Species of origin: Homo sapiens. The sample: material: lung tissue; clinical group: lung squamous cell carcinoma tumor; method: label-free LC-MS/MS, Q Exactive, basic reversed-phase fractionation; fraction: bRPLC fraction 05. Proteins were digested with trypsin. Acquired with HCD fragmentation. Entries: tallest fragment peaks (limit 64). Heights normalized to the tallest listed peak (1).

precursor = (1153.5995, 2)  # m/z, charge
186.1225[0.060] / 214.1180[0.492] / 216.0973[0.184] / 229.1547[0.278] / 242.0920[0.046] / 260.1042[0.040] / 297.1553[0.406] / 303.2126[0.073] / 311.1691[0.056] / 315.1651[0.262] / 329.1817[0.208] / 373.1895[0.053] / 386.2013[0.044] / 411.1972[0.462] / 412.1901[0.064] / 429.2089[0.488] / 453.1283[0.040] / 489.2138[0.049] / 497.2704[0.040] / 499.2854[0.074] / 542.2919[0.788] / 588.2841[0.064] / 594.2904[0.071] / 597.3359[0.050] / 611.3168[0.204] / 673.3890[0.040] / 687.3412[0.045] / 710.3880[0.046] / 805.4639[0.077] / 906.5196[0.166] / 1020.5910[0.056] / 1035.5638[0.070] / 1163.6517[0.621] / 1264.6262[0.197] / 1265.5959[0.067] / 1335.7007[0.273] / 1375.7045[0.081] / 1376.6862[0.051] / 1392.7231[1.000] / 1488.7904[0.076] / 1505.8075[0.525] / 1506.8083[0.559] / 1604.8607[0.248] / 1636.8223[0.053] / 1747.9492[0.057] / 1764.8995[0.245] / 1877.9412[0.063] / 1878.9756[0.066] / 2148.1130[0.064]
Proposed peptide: [Carbamyl]-GITNLC[Carbamidomethyl]VIGGDGSLTGANLFRK - 99%
PTMs: carbamylation on the N-terminus and carbamidomethylation on C6; Calculated mass: 2305.1849 Da; Precursor mass error: -0.2 ppm; Explained intensity: 80%; Bonds covered: 12 of 21; Neutral mass: 2305.184 Da
Fragment annotation:
186.1225[0.060] a2 / 214.1180[0.492] b2 / 216.0973[0.184] int TN / 229.1547[0.278] unknown / 242.0920[0.046] unknown / 260.1042[0.040] int C[Carbamidomethyl]V / 297.1553[0.406] b3-H2O / 303.2126[0.073] y2 / 311.1691[0.056] int ITN-H2O / 315.1651[0.262] b3 / 329.1817[0.208] int ITN / 373.1895[0.053] int LC[Carbamidomethyl]V / 386.2013[0.044] unknown / 411.1972[0.462] b4-H2O / 412.1901[0.064] unknown / 429.2089[0.488] b4 / 453.1283[0.040] unknown / 489.2138[0.049] int TNLC[Carbamidomethyl] / 497.2704[0.040] unknown / 499.2854[0.074] unknown / 542.2919[0.788] b5 / 588.2841[0.064] unknown / 594.2904[0.071] unknown / 597.3359[0.050] unknown / 611.3168[0.204] unknown / 673.3890[0.040] unknown / 687.3412[0.045] unknown / 710.3880[0.046] unknown / 805.4639[0.077] y7 / 906.5196[0.166] y8 / 1020.5910[0.056] unknown / 1035.5638[0.070] unknown / 1163.6517[0.621] y11 / 1264.6262[0.197] unknown / 1265.5959[0.067] unknown / 1335.7007[0.273] y13 / 1375.7045[0.081] y14-NH3 / 1376.6862[0.051] unknown / 1392.7231[1.000] y14 / 1488.7904[0.076] y15-NH3 / 1505.8075[0.525] y15 / 1506.8083[0.559] y15 M+1 / 1604.8607[0.248] y16 / 1636.8223[0.053] unknown / 1747.9492[0.057] unknown / 1764.8995[0.245] y17 / 1877.9412[0.063] unknown / 1878.9756[0.066] unknown / 2148.1130[0.064] unknown